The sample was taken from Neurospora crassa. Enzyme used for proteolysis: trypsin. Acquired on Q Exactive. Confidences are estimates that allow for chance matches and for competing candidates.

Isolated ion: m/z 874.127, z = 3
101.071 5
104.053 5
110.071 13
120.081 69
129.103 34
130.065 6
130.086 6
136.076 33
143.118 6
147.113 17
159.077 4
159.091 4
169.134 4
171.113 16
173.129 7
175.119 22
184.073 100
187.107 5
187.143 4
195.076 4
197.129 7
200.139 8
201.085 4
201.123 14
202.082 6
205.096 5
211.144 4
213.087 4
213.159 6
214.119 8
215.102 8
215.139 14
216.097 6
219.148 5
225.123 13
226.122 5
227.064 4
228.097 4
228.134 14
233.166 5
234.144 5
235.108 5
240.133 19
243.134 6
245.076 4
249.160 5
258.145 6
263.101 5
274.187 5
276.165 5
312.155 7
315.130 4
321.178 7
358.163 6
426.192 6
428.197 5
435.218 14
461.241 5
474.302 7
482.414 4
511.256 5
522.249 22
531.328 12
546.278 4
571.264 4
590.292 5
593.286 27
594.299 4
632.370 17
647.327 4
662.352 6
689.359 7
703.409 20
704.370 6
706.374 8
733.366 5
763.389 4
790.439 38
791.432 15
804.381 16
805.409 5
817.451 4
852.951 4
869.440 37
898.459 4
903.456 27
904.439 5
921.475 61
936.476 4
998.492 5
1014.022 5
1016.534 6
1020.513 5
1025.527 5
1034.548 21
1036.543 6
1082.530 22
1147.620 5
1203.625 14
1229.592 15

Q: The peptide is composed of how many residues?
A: A total of 24 residues.

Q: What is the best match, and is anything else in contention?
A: KNEAFVDVIEDVNLLMSATGSVLR (confidence 98%)

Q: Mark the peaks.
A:
ion	m/z
imm. M	104.053
imm. F	120.081
y(1)	175.119
b(2)-NH3	226.122
internal NEA	315.130
b(4)-NH3	426.192
y(9)++	461.241
y(4)	474.302
y(5)	531.328
b(5)	590.292
y(6)	632.370
b(6)	689.359
y(7)	703.409
y(8)	790.439
b(7)	804.381
b(8)	903.456
y(9)-NH3	904.439
y(9)	921.475
b(9)	1016.534
y(10)	1034.548